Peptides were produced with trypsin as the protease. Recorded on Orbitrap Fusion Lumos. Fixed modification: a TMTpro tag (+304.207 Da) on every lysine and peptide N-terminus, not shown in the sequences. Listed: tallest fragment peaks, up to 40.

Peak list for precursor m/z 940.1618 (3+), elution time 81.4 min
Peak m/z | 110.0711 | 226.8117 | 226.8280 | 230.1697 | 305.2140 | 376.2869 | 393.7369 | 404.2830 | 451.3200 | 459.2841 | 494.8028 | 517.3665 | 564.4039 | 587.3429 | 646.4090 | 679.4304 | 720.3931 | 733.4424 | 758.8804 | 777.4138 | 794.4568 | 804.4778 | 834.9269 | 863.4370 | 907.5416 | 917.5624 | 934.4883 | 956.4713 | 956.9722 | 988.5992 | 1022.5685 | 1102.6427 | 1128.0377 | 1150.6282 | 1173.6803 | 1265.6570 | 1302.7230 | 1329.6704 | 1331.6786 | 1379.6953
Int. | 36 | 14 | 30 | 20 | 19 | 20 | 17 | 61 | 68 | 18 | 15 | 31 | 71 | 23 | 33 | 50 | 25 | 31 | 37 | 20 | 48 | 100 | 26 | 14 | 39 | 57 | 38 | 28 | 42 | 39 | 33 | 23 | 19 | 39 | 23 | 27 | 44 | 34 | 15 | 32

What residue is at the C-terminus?
Lysine, symbol K.

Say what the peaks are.
804.48 [b5], 564.40 [y2], 451.32 [y1], 404.28 [b1], 917.56 [b6], 679.43 [y3], 794.46 [y4], 1302.72 [b10], 956.97 [b16++ M+1], 988.60 [b7], 1150.63 [y8], 907.54 [y5], 934.49 [p-NH3+++], 758.88 [y11++], 110.07 [imm H], 1022.57 [y6], 646.41 [b3], 1379.70 [y10], 517.37 [b2], 733.44 [b4], 956.47 [b16++], 1265.66 [y9], 834.93 [b13++], 720.39 [b11++], 1173.68 [b9], 1102.64 [b8], 376.29 [a1], 777.41 [b12++], 1128.04 [b19++], 305.21 [whole tag], 863.44 [b14++]

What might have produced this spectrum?
1) VLESAIANAEHNDGADIDDLK, 0.99

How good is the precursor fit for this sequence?
The error is -0.2 ppm, given a calculated m/z of 940.1620.

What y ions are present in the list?
y1, y2, y3, y4, y5, y6, y8, y9, y10 and y11.

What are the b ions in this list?
b1, b2, b3, b4, b5, b6, b7, b8, b9, b10, b11, b12, b13, b14, b16 and b19.

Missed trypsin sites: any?
No missed sites.